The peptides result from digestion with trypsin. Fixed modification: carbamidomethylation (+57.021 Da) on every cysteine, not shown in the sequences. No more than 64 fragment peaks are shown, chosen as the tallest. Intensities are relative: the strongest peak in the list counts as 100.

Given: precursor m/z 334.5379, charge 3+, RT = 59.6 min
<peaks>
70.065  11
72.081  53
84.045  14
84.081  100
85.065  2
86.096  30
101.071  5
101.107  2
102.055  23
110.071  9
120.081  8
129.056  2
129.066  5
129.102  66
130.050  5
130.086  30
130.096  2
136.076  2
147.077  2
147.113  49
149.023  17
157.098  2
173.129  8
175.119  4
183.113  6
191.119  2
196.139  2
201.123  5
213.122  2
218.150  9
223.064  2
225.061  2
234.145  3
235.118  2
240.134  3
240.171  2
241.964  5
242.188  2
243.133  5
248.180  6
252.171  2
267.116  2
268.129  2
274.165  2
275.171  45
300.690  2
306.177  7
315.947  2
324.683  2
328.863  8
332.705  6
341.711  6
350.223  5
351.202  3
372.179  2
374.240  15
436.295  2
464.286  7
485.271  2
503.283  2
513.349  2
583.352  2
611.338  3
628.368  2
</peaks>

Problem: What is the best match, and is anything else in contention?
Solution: {"KKLEEVGAK": "99%"}

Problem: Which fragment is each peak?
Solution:
147.113,y1
218.150,y2
275.171,y3
374.240,y4
503.283,y5
129.102,b2++
628.368,b5
130.086,y1-NH3
201.123,y2-NH3
485.271,y5-H2O
240.171,b2-NH3
611.338,b5-NH3
306.177,b5-NH3++
101.107,a1
328.863,precursor-NH3+++
101.071,int(GA-CO)
129.066,int(GA)
157.098,int(VG)
242.188,int(KL)
243.133,int(LE)
372.179,int(LEE)
72.081,imm(V)
84.045,imm(E-H2O)
84.081,imm(K-NH3)
86.096,imm(L/I)
102.055,imm(E)

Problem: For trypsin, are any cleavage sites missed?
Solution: 2, after K1 and K2.